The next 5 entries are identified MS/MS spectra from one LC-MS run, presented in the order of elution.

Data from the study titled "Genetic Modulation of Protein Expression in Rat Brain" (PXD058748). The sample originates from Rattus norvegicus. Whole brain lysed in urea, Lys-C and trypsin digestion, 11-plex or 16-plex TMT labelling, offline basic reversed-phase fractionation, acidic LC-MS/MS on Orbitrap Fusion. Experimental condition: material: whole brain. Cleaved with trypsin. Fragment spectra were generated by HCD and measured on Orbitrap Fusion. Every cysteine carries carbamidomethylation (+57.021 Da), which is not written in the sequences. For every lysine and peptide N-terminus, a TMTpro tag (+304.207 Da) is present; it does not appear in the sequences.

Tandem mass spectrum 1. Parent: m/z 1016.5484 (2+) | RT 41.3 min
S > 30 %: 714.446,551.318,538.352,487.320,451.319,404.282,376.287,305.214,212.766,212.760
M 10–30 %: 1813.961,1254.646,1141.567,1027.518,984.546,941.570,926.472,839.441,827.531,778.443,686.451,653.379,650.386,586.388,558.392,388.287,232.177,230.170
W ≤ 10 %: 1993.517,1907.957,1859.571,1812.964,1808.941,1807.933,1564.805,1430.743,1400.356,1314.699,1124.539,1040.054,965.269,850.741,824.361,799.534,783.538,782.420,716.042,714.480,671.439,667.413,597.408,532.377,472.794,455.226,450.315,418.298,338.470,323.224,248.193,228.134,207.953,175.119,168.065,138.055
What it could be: {"VM[+15.9949]VQINTSGEDSK": "99%"}
Chemical formula: C73[13C]14H148N18[15N]4O30S
Backbone bonds with an ion: 12 of 12
Protein match: Pyridoxal phosphate homeostasis protein (Plpbp, A0ABK0LN13)
Peak labels: {"internal-VQ": 228.134, "intact tag": 305.214, "a1": 376.287, "b1": 404.282, "y1": 451.319, "y6-NH3++": 455.226, "b2-CH4SO": 487.320, "y2": 538.352, "b2": 551.318, "b3-CH4SO": 586.388, "b3": 650.386, "y3": 653.379, "b4-CH4SO": 714.446, "b4": 778.443, "y4": 782.420, "b5-CH4SO": 827.531, "y5": 839.441, "y6": 926.472, "b6-CH4SO": 941.570, "parent-CH4SO++": 984.546, "y7": 1027.518, "y8-NH3": 1124.539, "y8": 1141.567, "y9": 1254.646, "b11-CH4SO": 1430.743, "y12-CH4SO": 1564.805}

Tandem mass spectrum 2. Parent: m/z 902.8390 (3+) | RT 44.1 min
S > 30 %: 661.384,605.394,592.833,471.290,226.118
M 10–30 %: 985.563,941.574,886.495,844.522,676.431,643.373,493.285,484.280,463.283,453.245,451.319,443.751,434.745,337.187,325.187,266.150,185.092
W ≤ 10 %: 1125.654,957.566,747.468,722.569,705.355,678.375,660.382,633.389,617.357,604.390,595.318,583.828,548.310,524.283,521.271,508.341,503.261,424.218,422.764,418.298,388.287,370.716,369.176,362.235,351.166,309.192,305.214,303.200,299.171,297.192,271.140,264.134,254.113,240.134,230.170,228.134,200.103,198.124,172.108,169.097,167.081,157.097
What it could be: {"GTPTPQVQAAAAPSPSPPAAPGK": "99%"}
Chemical formula: C108[13C]14H198N28[15N]4O36
Backbone bonds with an ion: 13 of 22
Protein match: LBH domain containing 2 (Lbhd2, A0ABK0LLT7)
Peak labels: {"internal-PS-CO": 157.097, "internal-PS-H2O": 167.081, "internal-AP": 169.097, "internal-QA-CO": 172.108, "internal-PS": 185.092, "internal-PQ-CO": 198.124, "internal-QA": 200.103, "internal-PQ": 226.118, "internal-QV": 228.134, "internal-AAP": 240.134, "internal-PPA": 266.150, "internal-QAA": 271.140, "internal-VQA": 299.171, "y3++": 303.200, "intact tag": 305.214, "internal-PQV": 325.187, "internal-PPAA": 337.187, "b1": 362.235, "internal-PSPS": 369.176, "y6++": 422.764, "internal-PTPQ": 424.218, "y1": 451.319, "internal-PQVQ": 453.245, "b2": 463.283, "y7++": 471.290, "y2": 508.341, "internal-PSPPAA": 521.271, "internal-PQVQA": 524.283, "internal-PQVQAA": 595.318, "y3": 605.394, "a4": 633.389, "b4-H2O": 643.373, "b4": 661.384, "y4": 676.431, "y5": 747.468, "y6": 844.522, "b6": 886.495, "y7": 941.574, "a7": 957.566, "b7": 985.563, "y9": 1125.654}

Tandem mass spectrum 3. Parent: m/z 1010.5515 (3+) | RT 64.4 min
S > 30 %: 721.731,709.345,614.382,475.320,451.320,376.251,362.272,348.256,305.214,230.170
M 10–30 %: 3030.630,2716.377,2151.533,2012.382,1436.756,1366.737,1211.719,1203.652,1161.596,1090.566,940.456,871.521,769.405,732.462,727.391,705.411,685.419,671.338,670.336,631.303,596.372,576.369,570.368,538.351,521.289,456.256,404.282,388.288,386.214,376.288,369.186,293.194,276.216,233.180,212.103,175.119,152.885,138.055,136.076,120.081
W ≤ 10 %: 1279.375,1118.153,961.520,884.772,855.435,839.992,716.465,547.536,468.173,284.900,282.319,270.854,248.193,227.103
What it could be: {"AVTEQGAELSNEERNLLSVAYK": "99%"}
Chemical formula: C119[13C]14H219N31[15N]4O44
Backbone bonds with an ion: 12 of 21
Protein match: 14-3-3 protein theta (Ywhaq, P68255)
Peak labels: {"Y immonium": 136.076, "intact tag": 305.214, "a1": 348.256, "b1": 376.251, "y1": 451.320, "b2": 475.320, "b3": 576.369, "y2-H2O": 596.372, "y2": 614.382, "y3": 685.419, "b4": 705.411, "y5": 871.521, "b7": 961.520, "b8": 1090.566, "b9": 1203.652, "y8": 1211.719}

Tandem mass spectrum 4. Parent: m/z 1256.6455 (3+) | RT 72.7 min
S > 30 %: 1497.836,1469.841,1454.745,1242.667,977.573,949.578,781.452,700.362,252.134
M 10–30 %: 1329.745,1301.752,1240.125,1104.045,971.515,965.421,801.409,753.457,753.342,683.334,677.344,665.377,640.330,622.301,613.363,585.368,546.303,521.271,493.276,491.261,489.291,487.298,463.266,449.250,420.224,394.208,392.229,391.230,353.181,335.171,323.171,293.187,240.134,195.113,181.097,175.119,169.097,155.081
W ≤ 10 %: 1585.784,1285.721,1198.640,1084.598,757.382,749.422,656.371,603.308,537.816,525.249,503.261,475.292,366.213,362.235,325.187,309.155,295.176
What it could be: {"GAM[+15.9949]PPAPVPPGTPAPPGPAAMMPDGTLGLTPPTTER": "85%"}
Chemical formula: C160[13C]7H268N40[15N]2O50S3
Backbone bonds with an ion: 11 of 35
Peak labels: {"y1": 175.119, "internal-PAA": 240.134, "internal-PPG": 252.134, "internal-APPG": 323.171, "internal-PPGT": 353.181, "b1": 362.235, "internal-PGPAA": 394.208, "internal-PAPPG": 420.224, "internal-PPGPAA": 491.261, "internal-PPGTPA": 521.271, "internal-PGPAAM": 525.249, "y5": 603.308, "b4-CH4SO": 613.363, "y6-NH3": 683.334, "y6": 700.362, "b6-CH4SO": 781.452, "y7": 801.409, "y9": 971.515, "b8-CH4SO": 977.573, "y10": 1084.598, "y22++": 1104.045, "y12": 1242.667, "b12-CH4SO": 1329.745, "y14": 1454.745, "b14-CH4SO": 1497.836, "y15": 1585.784}

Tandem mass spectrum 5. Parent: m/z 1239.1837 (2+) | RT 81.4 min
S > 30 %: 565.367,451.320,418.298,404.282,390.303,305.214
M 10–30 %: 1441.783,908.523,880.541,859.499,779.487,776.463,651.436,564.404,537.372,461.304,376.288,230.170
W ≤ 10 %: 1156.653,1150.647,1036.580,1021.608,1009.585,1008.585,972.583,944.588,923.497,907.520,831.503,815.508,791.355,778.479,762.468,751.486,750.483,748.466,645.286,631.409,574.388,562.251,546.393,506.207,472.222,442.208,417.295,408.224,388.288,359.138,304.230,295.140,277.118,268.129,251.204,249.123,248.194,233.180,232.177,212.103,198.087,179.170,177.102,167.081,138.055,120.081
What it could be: {"LFPNM[+15.9949]LPSTFETQSIK": "99%"}
Chemical formula: C101[13C]14H183N21[15N]4O32S
Backbone bonds with an ion: 12 of 15
Protein match: Mitochondrial proton/calcium exchanger protein (Letm1, Q5XIN6)
Peak labels: {"F immonium": 120.081, "internal-PN": 212.103, "internal-TF": 249.123, "internal-FE": 277.118, "intact tag": 305.214, "internal-PNM[+15.9949]": 359.138, "a1": 390.303, "b1": 418.298, "y1": 451.320, "internal-PNM[+15.9949]L": 472.222, "internal-FPNM[+15.9949]": 506.207, "a2": 537.372, "y2-H2O": 546.393, "internal-PSTFE": 562.251, "y2": 564.404, "b2": 565.367, "y3": 651.436, "a4": 748.466, "y4-NH3": 762.468, "b4": 776.463, "y4": 779.487, "b5-CH4SO": 859.499, "y5": 880.541, "b5": 923.497, "b6-CH4SO": 972.583, "a6": 1008.585, "y6": 1009.585, "b6": 1036.580, "y7": 1156.653, "y10": 1441.783}